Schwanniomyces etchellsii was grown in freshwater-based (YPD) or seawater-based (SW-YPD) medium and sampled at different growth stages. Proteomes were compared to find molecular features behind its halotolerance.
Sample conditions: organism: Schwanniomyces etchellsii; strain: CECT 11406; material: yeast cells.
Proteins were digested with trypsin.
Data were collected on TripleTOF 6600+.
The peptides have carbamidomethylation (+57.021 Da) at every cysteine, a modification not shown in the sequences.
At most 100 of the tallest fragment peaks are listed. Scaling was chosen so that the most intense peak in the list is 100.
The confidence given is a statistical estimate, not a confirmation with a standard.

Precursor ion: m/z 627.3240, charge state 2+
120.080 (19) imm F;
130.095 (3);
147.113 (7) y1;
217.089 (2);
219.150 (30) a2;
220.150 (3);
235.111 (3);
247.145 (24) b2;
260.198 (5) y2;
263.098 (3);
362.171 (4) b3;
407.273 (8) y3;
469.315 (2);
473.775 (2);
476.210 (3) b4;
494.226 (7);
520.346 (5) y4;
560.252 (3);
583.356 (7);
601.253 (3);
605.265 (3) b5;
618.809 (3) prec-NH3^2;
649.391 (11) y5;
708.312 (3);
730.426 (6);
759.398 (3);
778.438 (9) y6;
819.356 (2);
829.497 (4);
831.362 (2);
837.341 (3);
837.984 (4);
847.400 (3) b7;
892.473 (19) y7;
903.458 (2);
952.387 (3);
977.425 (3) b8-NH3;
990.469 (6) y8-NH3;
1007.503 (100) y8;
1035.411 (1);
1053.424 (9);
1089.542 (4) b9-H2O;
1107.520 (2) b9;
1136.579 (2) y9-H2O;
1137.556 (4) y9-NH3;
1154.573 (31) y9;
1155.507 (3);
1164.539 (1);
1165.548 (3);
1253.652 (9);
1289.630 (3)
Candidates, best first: {"VFDNEELFIK": "99%"}
Theoretical neutral mass: 1252.6340 Da | Mass error: -0.4 ppm | Bond coverage: 9 of 9 | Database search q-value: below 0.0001 | Stretches of unproven order: none
Likely interfering peptide: KGVAINFVTDEDVGMMR (3+), giving b5 469.32, b6 583.36, y6 708.31, b7 730.43, b8 829.50, y8 952.39, b12 1289.63